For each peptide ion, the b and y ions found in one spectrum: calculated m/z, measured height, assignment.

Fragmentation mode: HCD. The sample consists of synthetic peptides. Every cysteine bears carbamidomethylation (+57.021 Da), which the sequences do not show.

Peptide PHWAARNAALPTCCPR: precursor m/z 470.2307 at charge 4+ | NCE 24
136.589 2 y2++
175.119 2 y1
235.119 33 b2
272.172 14 y2
296.620 6 y4++
395.670 40 y6++
429.563 2 b12+++
432.202 29 y3
452.730 17 b8++
488.249 100 b9++
544.791 88 b10++
592.233 51 y4
643.841 3 b12++
693.281 19 y5
790.333 21 y6
975.491 9 b9
1088.575 2 b10

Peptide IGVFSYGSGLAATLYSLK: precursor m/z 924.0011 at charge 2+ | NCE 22
147.113 8 y1
171.113 3 b2
260.197 6 y2
270.181 23 b3
347.229 26 y3
417.250 15 b4
504.282 15 b5
510.292 20 y4
623.376 7 y5
667.345 31 b6
672.364 4 y13++
715.880 3 y14++
724.424 22 y6
789.414 51 y15++
795.461 30 y7
811.398 13 b8
838.948 10 y16++
866.498 49 y8
868.420 10 b9
979.582 11 y9
981.504 20 b10
1036.604 44 y10
1052.541 12 b11
1123.636 39 y11
1180.657 100 y12
1224.626 4 b13
1337.710 5 b14
1343.721 49 y13
1430.753 50 y14
1500.773 9 b15
1577.821 14 y15

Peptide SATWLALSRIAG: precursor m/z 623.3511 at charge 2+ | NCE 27
147.076 11 y2
159.076 9 b2
260.124 14 b3
260.160 3 y3
416.262 13 y4
446.203 12 b4
493.775 24 b9++
503.294 32 y5
544.317 1 y10++
550.317 3 b10++
559.287 13 b5
585.835 3 b11++
616.378 39 y6
630.325 7 b6
687.415 100 y7
743.409 3 b7
800.499 54 y8
830.441 2 b8
986.542 33 b9
986.578 33 y9
1087.626 5 y10
1099.626 12 b10

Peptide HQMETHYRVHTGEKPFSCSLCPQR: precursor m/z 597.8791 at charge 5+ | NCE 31
175.119 18 y1
200.619 8 y3++
266.125 15 b2
280.634 7 y4++
303.178 6 y2
382.661 2 b6++
397.165 2 b3
400.230 100 y3
526.208 8 b4
536.244 6 b13+++
542.243 5 b8++
556.261 5 y14+++
560.261 77 y4
578.943 4 b14+++
591.777 4 b9++
601.947 6 y15+++
611.293 4 b15+++
626.284 5 y10++
627.255 3 b5
660.307 13 b10++
660.316 13 b16+++
673.345 26 y5
689.327 7 b17+++
690.332 6 y11++
710.831 3 b11++
739.341 2 b12++
741.358 8 y18+++
742.670 6 b18+++
760.377 21 y6
764.314 2 b6
771.681 12 b19+++
783.364 6 y13++
803.863 12 b13++
809.376 10 b20+++
867.910 4 b14++
920.408 9 y7
1007.440 8 y8
1251.561 4 y10

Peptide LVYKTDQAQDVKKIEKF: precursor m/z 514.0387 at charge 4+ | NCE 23
166.086 8 y1
213.160 13 b2
424.729 1 b7++
446.287 7 y7++
503.800 1 y8++
559.977 3 y14+++
567.830 2 y9++
581.791 1 b10++
603.348 3 y10++
614.332 100 y15+++
630.023 2 b16+++
647.354 22 y16+++
775.415 5 y13++

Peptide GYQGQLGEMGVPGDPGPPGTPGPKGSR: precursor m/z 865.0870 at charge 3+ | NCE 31
175.119 4 y1
221.092 14 b2
262.151 1 y2
272.664 1 y5++
319.172 8 y3
349.151 14 b3
349.701 9 y7++
400.225 1 y8++
406.172 9 b4
428.735 1 y9++
477.262 8 y10++
525.788 65 y11++
534.231 5 b5
544.320 3 y5
554.299 11 y12++
601.342 3 y6
602.825 100 y13++
647.315 6 b6
660.339 4 y14++
688.849 2 y15++
698.394 39 y7
704.336 1 b7
737.376 73 y16++
786.910 3 y17++
799.442 3 y8
815.421 6 y18++
833.379 2 b8
856.464 7 y9
880.941 5 y19++
945.462 1 y20++
953.516 21 y10
964.419 1 b9
973.973 9 y21++
1021.441 2 b10
1030.515 5 y22++
1050.569 13 y11
1094.544 1 y23++
1107.591 7 y12
1120.509 4 b11
1123.055 7 y24++
1204.643 57 y13
1319.670 1 y14
1376.692 2 y15
1473.745 24 y16
1629.834 1 y18

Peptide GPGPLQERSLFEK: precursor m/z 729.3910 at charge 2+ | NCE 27
147.113 49 y1
155.081 17 b2
276.155 41 y2
423.224 37 y3
591.817 15 b11++
623.843 77 y10++
652.354 100 y11++
656.338 75 b12++
679.341 5 b7
700.880 42 y12++
779.441 20 y6
908.484 19 y7
1035.558 42 b10
1036.542 29 y8
1182.627 50 b11
1246.679 9 y10
1303.700 40 y11
1311.669 51 b12